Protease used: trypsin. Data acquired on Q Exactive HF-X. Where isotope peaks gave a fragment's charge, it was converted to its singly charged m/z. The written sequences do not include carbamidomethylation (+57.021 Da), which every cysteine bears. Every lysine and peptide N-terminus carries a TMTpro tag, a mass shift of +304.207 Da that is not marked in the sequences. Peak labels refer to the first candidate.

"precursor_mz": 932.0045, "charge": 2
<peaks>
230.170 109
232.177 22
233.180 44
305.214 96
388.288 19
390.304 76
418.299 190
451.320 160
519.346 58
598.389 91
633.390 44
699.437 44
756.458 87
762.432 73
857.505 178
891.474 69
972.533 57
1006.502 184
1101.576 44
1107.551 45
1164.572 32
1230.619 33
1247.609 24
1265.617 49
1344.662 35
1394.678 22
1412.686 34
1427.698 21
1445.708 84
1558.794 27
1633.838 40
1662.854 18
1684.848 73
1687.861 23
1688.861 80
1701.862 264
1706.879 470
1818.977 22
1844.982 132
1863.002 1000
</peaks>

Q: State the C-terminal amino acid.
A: K, lysine.

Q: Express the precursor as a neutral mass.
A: A neutral mass of 1861.994 Da follows from (m/z − 1.00728) × 2.

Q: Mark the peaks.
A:
ion	m/z
intact tag	305.214
a1	390.304
b1	418.299
y1	451.320
b2	519.346
y2	598.389
b3	633.390
y3	699.437
y4	756.458
b4	762.432
y5	857.505
b5	891.474
y6	972.533
b6	1006.502
y7	1101.576
b7	1107.551
b8	1164.572
y8	1230.619
b9-H2O	1247.609
b9	1265.617
y9	1344.662
b10-H2O	1394.678
b10	1412.686
y10-H2O	1427.698
y10	1445.708
prec	1863.002

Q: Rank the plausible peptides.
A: LTNEEDTGTFK
ID confidence: very strong, 99%

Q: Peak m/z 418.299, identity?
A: It is b1 at m/z 418.299: the first residue (L), charge 1+.